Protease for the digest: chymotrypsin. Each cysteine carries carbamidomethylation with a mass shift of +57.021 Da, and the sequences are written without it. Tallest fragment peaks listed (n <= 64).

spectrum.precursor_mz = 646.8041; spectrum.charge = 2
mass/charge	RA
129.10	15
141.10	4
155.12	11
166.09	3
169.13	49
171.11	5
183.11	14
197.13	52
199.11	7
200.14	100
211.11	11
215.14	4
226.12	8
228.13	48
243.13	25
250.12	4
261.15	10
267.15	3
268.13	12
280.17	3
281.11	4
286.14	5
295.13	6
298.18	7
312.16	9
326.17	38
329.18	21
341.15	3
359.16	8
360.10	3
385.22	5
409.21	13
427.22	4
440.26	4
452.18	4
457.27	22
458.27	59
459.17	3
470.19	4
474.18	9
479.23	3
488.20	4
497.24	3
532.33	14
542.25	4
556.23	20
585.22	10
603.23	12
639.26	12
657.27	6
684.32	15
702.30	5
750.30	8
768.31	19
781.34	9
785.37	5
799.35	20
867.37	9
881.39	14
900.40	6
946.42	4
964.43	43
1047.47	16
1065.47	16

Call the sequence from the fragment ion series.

Precursor (2+) at m/z 646.8041: neutral mass 1291.594 Da.

y ladder, starting at 19.018 for water plus a proton, read from the C-terminus:
y1 166.09: +147.07 = F
y2 281.11: +115.02 = D
y3 409.21: +128.10 = K
y5 639.26: +230.05 = tentatively D + D
y6 768.31: +129.05 = E
y7 867.37: +99.06 = V
y8 964.43: +97.06 = P
y9 1065.47: +101.04 = T
From: last y ion; to: whole peptide (MH+); difference: 227.13 = a gap that could be A + R, or L/I + N, or Q + V

b series, read from the N-terminus, starting from a proton (1.007):
b2 228.13: +227.12 = a gap that could be A + R, or L/I + N, or Q + V
b3 329.18: +101.05 = T

These singly charged ions give only part of the sequence: <227.12>TPVE<230.05>KDF.

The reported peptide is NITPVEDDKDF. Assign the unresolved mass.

227.12 Da is NI, whose residues add up to 227.127.
230.05 Da is DD, whose residues add up to 230.054.
The peptide's calculated mass is 1291.593 Da.

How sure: 99%
Identified fragments: 166.09: y1; 281.11: y2; 409.21: y3; 639.26: y5; 768.31: y6; 867.37: y7; 964.43: y8; 1065.47: y9; 228.13: b2; 329.18: b3; 750.30: y6-H2O; 946.42: y8-H2O; 1047.47: y9-H2O; 211.11: b2-NH3; 312.16: b3-NH3; 200.14: a2; 280.17: int TPV-H2O; 298.18: int TPV; 326.17: int PVE; 359.16: int DDK; 360.10: int EDD; 427.22: int TPVE; 459.17: int VEDD; 474.18: int DDKD; 488.20: int EDDK; 556.23: int PVEDD; 684.32: int PVEDDK